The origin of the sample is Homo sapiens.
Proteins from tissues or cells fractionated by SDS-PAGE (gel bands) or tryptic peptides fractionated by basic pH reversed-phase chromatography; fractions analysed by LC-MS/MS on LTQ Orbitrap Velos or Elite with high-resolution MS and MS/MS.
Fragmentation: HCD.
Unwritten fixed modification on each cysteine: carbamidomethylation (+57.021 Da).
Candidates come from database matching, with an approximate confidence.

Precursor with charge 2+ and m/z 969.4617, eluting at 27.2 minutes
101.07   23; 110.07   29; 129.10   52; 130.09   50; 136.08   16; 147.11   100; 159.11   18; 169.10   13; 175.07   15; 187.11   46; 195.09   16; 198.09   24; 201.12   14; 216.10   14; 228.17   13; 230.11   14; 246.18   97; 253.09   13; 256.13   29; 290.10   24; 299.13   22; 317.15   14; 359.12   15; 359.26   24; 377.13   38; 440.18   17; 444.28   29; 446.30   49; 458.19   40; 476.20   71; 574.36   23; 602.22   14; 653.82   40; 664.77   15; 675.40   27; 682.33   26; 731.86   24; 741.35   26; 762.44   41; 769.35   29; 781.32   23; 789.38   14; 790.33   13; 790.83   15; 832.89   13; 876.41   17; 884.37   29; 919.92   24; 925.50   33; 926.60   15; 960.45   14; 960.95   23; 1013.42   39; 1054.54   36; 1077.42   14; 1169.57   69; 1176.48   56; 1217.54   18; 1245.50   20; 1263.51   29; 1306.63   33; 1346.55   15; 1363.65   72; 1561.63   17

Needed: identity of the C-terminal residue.
K, lysine.

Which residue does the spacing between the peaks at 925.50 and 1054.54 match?
The gap equals 129.04 and corresponds to glutamate (E), which has a residue mass of 129.04.

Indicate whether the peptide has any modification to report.
No, there is none to report.

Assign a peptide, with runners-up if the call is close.
VSSSDVGHDEYSTQSLVK
Conf.: near certain

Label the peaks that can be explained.
- y1, 147.11
- y2, 246.18
- y3, 359.26
- y4, 446.30
- y5, 574.36
- y6, 675.40
- y7, 762.44
- y8, 925.50
- y9, 1054.54
- y10, 1169.57
- y11, 1306.63
- y11++, 653.82
- y12, 1363.65
- y12++, 682.33
- y13++, 731.86
- y14++, 789.38
- y15++, 832.89
- y16++, 876.41
- y17++, 919.92
- b2, 187.11
- b5, 476.20
- b8, 769.35
- b9, 884.37
- b10, 1013.42
- b11, 1176.48
- b12, 1263.51
- b15++, 790.33
- y1-H2O, 129.10
- y1-NH3, 130.09
- y2-H2O, 228.17
- b2-H2O, 169.10
- b3-H2O, 256.13
- b5-H2O, 458.19
- b12-H2O, 1245.50
- b13-H2O, 1346.55
- b15-H2O, 1561.63
- b15-H2O++, 781.32
- a2, 159.11
- a8, 741.35
- prec-H2O++, 960.45
- int. SS, 175.07
- int. GH, 195.09
- int. QS-H2O, 198.09
- int. SL, 201.12
- int. QS, 216.10
- int. TQ, 230.11
- int. HD, 253.09
- int. SSD, 290.10
- int. STQ-H2O, 299.13
- int. STQ, 317.15
- int. SSSD, 377.13
- immonium Q, 101.07
- immonium H, 110.07
- immonium Y, 136.08
- b15++ isotope, 790.83
- prec-H2O++ isotope, 960.95

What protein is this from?
Spectrin beta chain, non-erythrocytic 1 (SPTBN1, Q01082), residues 767 to 784.

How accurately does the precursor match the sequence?
That is an error of +3.8 ppm, since the calculated m/z is 969.4580.

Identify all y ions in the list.
y1, y2, y3, y4, y5, y6, y7, y8, y9, y10, y11, y12, y13, y14, y15, y16 and y17.

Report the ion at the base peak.
m/z 147.11, ion y1, the last residue (K), charge 1+.